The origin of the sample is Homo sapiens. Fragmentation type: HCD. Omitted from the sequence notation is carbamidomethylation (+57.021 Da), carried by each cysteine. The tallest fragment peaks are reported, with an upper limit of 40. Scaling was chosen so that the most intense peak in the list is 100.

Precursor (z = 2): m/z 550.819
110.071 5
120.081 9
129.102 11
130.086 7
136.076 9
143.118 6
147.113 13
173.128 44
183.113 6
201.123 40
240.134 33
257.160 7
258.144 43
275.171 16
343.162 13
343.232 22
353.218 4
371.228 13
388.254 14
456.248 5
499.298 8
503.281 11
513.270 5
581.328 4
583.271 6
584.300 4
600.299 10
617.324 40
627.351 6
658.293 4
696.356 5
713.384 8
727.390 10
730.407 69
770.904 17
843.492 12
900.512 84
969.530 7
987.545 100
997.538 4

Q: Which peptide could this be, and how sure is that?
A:
#1 ISGLLNDIQK, 0.99

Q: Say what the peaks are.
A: 987.545 (y9) | 900.512 (y8) | 730.407 (y6) | 173.128 (a2) | 258.144 (b3) | 617.324 (y5) | 201.123 (b2) | 240.134 (b3-H2O) | 343.232 (a4) | 275.171 (y2) | 388.254 (y3) | 371.228 (b4) | 147.113 (y1) | 343.162 (internal LND) | 843.492 (y7) | 129.102 (y1-H2O) | 503.281 (y4) | 600.299 (y5-NH3) | 713.384 (b7) | 257.160 (y2-H2O) | 130.086 (y1-NH3) | 969.530 (y9-H2O) | 183.113 (b2-H2O) | 696.356 (b7-NH3) | 456.248 (internal LLND) | 353.218 (b4-H2O) | 581.328 (b6-NH3)